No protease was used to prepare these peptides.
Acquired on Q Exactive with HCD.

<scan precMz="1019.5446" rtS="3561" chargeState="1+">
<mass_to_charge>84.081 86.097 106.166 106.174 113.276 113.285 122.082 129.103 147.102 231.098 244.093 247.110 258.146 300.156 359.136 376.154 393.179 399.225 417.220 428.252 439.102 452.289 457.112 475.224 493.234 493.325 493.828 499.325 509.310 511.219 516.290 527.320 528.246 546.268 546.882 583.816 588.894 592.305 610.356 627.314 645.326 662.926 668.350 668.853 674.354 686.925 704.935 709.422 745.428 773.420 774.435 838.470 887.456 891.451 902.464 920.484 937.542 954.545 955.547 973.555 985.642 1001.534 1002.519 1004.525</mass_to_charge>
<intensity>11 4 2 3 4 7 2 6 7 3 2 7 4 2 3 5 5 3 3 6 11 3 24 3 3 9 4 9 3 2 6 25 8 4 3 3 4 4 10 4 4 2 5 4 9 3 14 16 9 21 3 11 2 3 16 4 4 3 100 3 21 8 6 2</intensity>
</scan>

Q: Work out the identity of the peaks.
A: imm K-NH3 (84.081), imm L/I (86.097), b2 (258.146), int. EGL (300.156), int. M(+15.99)VE (376.154), int. EGLV (399.225), int. GLVM(+15.99) (417.220), b4 (428.252), y4-H2O (475.224), y4 (493.234), a5 (499.325), b5-H2O (509.310), b5 (527.320), y5 (592.305), b6-CH4SO (610.356), b6 (674.354), b7-CH4SO (709.422), a7 (745.428), b7 (773.420), b8-CH4SO (838.470), y8 (891.451), b8 (902.464), prec-CH4SO (955.547), prec-H2O (1001.534), prec-NH3 (1002.519)

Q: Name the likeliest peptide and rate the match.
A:
#1 KEGLVM(+15.99)VEV, probability 99%

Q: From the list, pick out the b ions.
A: b2, b4, b5, b6, b7 and b8.

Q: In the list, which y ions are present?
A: y4, y5 and y8.

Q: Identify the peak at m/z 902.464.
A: Peak at m/z 902.464, assigned b8: the first 8 residues (KEGLVMVE), charge 1+.